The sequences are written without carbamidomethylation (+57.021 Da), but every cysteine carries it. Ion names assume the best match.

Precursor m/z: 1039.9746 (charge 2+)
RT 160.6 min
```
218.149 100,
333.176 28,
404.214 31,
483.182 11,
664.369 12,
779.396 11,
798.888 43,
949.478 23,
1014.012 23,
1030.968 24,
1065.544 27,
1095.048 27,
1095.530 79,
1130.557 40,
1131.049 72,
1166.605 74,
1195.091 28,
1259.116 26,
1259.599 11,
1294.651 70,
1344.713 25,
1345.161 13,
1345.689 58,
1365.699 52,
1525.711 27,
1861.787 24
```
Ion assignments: {"218.149": "y2 +AK", "333.176": "y3 +D", "404.214": "y4 +A", "664.369": "y6 +FL", "779.396": "y7 +D", "1065.544": "y10 +SAK", "1166.605": "y11 +T", "1294.651": "y12 +Q", "1365.699": "y13 +A", "1525.711": "y14 +C", "798.888": "y15(2+) +A", "483.182": "b4", "1861.787": "b17", "1030.968": "prec-H2O(2+)"}
Possible identities:
- YGFDACAQTSAKDFLADAK (0.99)
Intensity explained: 56%; Backbone bonds with an ion: 11 of 18; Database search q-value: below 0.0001; From protein: Mannose/glucose ABC transporter, glucose-binding periplasmic protein (gtsA, Q88P38); Location: 358-376; Organism: Pseudomonas putida; Precursor neutral mass: 2077.935 Da; Order not fixed by the main ion series: Y1-D4, S10-K12, F14-L15, A18-K19

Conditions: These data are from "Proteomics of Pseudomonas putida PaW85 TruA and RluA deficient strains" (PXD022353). The biological source of the sample is Pseudomonas putida KT2440. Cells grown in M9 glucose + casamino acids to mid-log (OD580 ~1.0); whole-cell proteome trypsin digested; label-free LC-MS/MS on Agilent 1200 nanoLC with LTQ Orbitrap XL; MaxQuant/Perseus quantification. Experimental condition: strain: PaW85 (KT2440 isogenic); material: whole cells; genotype: rluA deletion; medium: M9 glucose + casamino acids; time: mid-log phase. For digestion, trypsin was used. Analysis was carried out on LTQ Orbitrap XL.